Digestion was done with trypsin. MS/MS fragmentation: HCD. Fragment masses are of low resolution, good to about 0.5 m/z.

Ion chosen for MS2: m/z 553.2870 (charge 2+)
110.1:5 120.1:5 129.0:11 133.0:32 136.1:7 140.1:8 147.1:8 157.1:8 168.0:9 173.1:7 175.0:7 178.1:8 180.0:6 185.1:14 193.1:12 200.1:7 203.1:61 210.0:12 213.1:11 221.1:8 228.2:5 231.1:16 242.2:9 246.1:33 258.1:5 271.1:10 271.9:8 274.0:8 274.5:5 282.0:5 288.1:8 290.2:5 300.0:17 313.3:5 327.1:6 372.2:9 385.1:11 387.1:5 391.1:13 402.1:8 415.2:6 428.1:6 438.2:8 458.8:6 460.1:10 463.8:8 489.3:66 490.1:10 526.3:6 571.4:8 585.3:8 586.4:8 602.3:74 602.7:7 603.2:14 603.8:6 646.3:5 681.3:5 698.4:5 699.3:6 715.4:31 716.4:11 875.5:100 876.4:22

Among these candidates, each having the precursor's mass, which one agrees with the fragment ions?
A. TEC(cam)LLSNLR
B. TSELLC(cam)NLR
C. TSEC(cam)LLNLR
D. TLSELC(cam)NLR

TEC(cam)LLSNLR, choice A. Per candidate, the matched b and y ions number 10 for A, 5 for B, 5 for C and 4 for D.

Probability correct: 0.99
Interpreted peaks: 875.5 [y7], 602.3 [y5], 489.3 [y4], 203.1 [a2], 715.4 [y6], 876.4 [y7 iso1], 231.1 [b2], 391.1 [b3], 716.4 [y6 iso1], 385.1 [y3-NH3], 213.1 [b2-H2O], 490.1 [y4 iso1], 271.1 [y2-NH3], 438.2 [y7^2+], 157.1 [y1-H2O], 288.1 [y2], 402.1 [y3], 585.3 [y5-NH3], 175.0 [y1], 698.4 [y6-NH3]